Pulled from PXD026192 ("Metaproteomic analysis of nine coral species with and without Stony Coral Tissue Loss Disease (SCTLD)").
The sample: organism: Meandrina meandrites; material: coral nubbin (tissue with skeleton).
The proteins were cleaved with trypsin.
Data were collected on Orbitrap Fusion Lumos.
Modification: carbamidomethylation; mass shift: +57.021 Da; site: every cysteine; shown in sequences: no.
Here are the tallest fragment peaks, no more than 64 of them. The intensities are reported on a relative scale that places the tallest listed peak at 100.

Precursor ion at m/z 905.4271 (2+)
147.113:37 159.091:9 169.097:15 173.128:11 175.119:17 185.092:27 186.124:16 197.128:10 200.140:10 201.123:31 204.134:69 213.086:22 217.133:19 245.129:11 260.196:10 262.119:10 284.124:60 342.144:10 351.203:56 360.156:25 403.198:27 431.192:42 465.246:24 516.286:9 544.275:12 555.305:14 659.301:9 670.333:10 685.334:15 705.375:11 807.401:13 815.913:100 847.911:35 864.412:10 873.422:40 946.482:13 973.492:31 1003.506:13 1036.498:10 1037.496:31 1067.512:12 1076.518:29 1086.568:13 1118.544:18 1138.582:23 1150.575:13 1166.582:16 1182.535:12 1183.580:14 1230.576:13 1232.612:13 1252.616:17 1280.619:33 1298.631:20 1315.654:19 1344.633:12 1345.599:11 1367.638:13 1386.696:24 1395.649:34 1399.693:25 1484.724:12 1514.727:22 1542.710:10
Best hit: DPFAM(+15.99)RPFFGYNFGK
How sure: 0.99
Modifications: oxidation on M5
Chemical formula: C87H116N20O21S
Calculated monoisotopic mass: 1808.8345 Da
Precursor neutral mass: 1808.840 Da
Residues whose order the peaks leave open: P7-F9
Peak labels:
147.113 37 y1
159.091 9 ?
169.097 15 ?
173.128 11 ?
175.119 17 ?
185.092 27 a2
186.124 16 y2-18
197.128 10 ?
200.140 10 ?
201.123 31 ?
204.134 69 y2
213.086 22 b2
217.133 19 ?
245.129 11 ?
260.196 10 ?
262.119 10 ?
284.124 60 ?
342.144 10 b3-18
351.203 56 y3
360.156 25 b3
403.198 27 a4
431.192 42 b4
465.246 24 y4
516.286 9 ?
544.275 12 ?
555.305 14 ?
659.301 9 ?
670.333 10 b6-64
685.334 15 y6
705.375 11 ?
807.401 13 ?
815.913 100 y14-64^2
847.911 35 y14^2
864.412 10 ?
873.422 40 parent-64^2
946.482 13 ?
973.492 31 ?
1003.506 13 ?
1036.498 10 ?
1037.496 31 ?
1067.512 12 ?
1076.518 29 y9
1086.568 13 ?
1118.544 18 b10-64
1138.582 23 ?
1150.575 13 ?
1166.582 16 ?
1182.535 12 b10
1183.580 14 ?
1230.576 13 ?
1232.612 13 y10
1252.616 17 ?
1280.619 33 ?
1298.631 20 ?
1315.654 19 y11-64
1344.633 12 ?
1345.599 11 b11
1367.638 13 ?
1386.696 24 y12-64
1395.649 34 b12-64
1399.693 25 ?
1484.724 12 ?
1514.727 22 ?
1542.710 10 b13-64